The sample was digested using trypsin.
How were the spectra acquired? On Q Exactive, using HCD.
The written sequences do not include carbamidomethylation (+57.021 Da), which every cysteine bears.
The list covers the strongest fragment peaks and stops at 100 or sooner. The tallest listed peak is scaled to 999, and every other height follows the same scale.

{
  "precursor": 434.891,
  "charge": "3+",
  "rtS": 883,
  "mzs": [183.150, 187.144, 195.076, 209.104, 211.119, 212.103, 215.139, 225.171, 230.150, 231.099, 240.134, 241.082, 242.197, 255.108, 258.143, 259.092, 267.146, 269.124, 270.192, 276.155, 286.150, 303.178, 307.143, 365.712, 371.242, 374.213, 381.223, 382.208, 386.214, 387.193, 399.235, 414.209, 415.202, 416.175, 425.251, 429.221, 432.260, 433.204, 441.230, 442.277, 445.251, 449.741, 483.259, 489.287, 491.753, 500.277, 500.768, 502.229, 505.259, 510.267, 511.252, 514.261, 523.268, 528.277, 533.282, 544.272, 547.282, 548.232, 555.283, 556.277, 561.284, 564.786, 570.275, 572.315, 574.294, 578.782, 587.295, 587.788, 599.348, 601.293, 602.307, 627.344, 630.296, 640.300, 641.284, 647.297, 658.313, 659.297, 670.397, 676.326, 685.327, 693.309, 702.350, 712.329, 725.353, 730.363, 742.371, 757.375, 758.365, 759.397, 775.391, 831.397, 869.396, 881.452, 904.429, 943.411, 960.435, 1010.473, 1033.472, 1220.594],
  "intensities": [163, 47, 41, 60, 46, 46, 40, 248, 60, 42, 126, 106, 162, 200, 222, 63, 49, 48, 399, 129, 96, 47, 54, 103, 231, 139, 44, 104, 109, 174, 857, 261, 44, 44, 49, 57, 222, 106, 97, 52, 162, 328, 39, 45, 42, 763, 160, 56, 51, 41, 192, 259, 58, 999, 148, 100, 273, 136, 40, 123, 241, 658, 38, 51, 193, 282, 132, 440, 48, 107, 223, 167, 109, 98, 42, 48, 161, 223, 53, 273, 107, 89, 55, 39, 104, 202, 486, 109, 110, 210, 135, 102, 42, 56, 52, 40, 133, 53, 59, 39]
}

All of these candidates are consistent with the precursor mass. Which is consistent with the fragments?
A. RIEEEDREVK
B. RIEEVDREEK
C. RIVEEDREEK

Answer: B
A count of matched b and y ions gives 7 for A, 13 for B and 9 for C.

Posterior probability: 0.99
Assignments:
| m/z | ion |
|---|---|
| 528.277 | b4 |
| 399.235 | b3 |
| 742.371 | b6 |
| 270.192 | b2 |
| 449.741 | b7++ |
| 578.782 | b9++ |
| 676.326 | y5 |
| 514.261 | b8++ |
| 371.242 | a3 |
| 659.297 | y5-NH3 |
| 258.143 | y2-H2O |
| 511.252 | b4-NH3 |
| 627.344 | b5 |
| 242.197 | a2 |
| 658.313 | y5-H2O |
| 775.391 | y6 |
| 276.155 | y2 |
| 758.365 | y6-NH3 |
| 241.082 | internal EE-H2O |
| 382.208 | b3-NH3 |
| 725.353 | b6-NH3 |
| 544.272 | y4-NH3 |
| 441.230 | b7-NH3++ |
| 286.150 | internal RE |
| 259.092 | internal EE |
| 1033.472 | y8 |
| 429.221 | parent-NH3+++ |
| 881.452 | b7-NH3 |
| 904.429 | y7 |
| 505.259 | b8-H2O++ |
| 599.348 | a5 |
| 381.223 | b3-H2O |
| 231.099 | internal EE-CO |
| 510.267 | b4-H2O |
| 570.275 | b9-NH3++ |